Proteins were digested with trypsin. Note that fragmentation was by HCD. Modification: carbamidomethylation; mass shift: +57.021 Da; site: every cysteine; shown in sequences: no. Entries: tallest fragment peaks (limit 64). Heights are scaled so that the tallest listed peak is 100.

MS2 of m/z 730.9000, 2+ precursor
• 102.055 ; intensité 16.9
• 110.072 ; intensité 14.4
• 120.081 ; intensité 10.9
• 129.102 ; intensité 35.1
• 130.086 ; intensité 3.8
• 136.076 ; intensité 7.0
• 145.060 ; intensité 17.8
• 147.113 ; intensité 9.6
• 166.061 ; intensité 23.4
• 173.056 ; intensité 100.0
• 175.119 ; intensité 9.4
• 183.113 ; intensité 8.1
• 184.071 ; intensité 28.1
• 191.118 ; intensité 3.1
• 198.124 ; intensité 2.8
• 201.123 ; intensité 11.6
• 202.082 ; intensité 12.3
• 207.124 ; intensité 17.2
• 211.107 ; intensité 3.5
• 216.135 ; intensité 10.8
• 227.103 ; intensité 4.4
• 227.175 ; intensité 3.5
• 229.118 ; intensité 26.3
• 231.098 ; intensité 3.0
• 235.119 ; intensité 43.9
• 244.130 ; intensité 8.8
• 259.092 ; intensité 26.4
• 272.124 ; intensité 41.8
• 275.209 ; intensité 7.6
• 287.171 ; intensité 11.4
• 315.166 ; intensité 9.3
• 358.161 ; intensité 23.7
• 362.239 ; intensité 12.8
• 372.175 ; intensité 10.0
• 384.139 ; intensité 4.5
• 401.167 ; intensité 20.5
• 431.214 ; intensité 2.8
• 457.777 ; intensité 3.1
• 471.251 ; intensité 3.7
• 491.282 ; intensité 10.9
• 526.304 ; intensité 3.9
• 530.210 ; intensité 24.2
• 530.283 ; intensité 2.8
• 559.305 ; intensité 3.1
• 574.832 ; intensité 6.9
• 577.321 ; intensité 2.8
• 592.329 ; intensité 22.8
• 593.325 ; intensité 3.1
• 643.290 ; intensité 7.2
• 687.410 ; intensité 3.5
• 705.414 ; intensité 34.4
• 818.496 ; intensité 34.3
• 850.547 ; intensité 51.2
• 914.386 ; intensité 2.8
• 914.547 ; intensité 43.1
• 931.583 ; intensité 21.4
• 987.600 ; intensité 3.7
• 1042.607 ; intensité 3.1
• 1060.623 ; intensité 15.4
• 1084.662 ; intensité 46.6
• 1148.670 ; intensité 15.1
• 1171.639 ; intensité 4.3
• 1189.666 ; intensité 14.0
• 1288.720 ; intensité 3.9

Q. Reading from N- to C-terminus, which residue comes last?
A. That is lysine (K).

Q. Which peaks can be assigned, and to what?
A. y1+ +K 147.11, y2+ +K 275.21, y3+ +S 362.24, y4+ +E 491.28, y5+ +T 592.33, y6+ +L 705.41, y7+ +I 818.50, y8+ +L 931.58, y9+ +E 1060.62, y10+ +E 1189.67, b1+ +(carb)-E 173.06, b2+ +V 272.12, b3+ +E 401.17, b4+ +E 530.21, b5+ +L 643.29, y1-H2O+ 129.10, y1-NH3+ 130.09, y6-H2O+ 687.41, y8-NH3+ 914.55, y8-NH3++ 457.78, y9-H2O+ 1042.61, a1+ 145.06, a2+ 244.13, internal SK-H2O 198.12, internal VE-CO 201.12, internal VE-H2O 211.11, internal SK 216.14, internal LI 227.18, internal VE 229.12, internal TE 231.10, internal EE 259.09, internal VEE 358.16, internal EEL 372.18, internal LTES 431.21, immonium E 102.06

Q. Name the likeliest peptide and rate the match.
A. (carb)-EVEELILTESKK (good, 90%)

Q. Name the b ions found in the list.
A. b1, b2, b3, b4 and b5.

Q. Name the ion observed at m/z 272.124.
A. The identity of the m/z 272.124 peak is b2+: the first 2 residues (EV), charge 1+.